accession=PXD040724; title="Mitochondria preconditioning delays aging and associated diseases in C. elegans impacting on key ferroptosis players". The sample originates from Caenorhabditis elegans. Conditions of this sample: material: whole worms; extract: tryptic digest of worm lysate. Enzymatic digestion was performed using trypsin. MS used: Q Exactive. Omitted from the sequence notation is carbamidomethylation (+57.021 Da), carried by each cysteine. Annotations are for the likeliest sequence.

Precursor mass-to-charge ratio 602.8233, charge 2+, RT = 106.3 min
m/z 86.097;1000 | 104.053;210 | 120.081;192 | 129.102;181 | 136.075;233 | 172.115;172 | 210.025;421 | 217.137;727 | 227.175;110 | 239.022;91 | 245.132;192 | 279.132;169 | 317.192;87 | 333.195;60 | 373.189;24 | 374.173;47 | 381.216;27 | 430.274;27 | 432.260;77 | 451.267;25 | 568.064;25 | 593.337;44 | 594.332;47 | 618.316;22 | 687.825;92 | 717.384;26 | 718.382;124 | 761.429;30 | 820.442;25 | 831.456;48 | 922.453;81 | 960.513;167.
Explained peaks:
333.195,y2
432.260,y3
718.382,y6
960.513,y8
245.132,b2
374.173,b3
129.102,y1-H2O
217.137,a2
86.097,imm L/I
104.053,imm M
Possible identities:
1. MIELSAQVWK [0.99]
Molecular formula: C55H89N13O15S
Explained intensity: 58%
Cleavages seen: 5 of 9
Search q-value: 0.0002
Protein: Hydroxymethylglutaryl-CoA synthase (hmgs-1, P54871)
Taxon: Caenorhabditis elegans
Precursor neutral mass: 1203.632 Da
Order taken from the database: M1-I2, S5-Q7, W9-K10